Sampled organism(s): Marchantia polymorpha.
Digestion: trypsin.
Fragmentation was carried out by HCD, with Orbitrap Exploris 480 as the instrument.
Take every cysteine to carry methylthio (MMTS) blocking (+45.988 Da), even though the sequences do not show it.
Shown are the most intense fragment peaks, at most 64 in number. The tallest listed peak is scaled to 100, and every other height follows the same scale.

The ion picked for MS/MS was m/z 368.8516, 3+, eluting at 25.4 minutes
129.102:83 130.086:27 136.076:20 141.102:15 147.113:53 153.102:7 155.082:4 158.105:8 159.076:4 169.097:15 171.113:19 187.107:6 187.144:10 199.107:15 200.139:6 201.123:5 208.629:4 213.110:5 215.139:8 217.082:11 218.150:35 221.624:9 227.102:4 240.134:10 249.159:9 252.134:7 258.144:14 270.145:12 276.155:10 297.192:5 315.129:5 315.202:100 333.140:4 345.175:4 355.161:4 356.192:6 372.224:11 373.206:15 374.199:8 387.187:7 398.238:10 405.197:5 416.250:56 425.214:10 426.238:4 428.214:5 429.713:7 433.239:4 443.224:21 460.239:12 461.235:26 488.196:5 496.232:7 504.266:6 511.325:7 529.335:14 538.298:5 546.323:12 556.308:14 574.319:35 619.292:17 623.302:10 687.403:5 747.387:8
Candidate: IDEKDVEEK
Estimated confidence: 0.99
Close rivals: none
Mods: none | Molecular formula: C46H77N11O20 | Error: -1.5 ppm | Matched intensity: 28% | Backbone bonds with an ion: 7 of 8 | Residues whose order the peaks leave open: D2-E3
Marked peaks: y(1)-H2O at 129.102 | y(1)-NH3 at 130.086 | y(1) at 147.113 | a(2) at 201.123 | y(2)-H2O at 258.144 | y(2) at 276.155 | y(6) 2+ at 374.199 | y(3)-H2O at 387.187 | y(3) at 405.197 | y(7)-H2O 2+ at 429.713 | y(8) 2+ at 496.232 | y(4) at 504.266 | y(5) at 619.292 | y(6) at 747.387
Apparently also in the isolation window: KTGSSLITPAK/3 at m/z 368.22, with y(2) at 218.150 | y(3) at 315.202 | y(4) at 416.250 | b(5) at 461.235 | y(5) at 529.335 | b(6) at 574.319 | b(7) at 687.403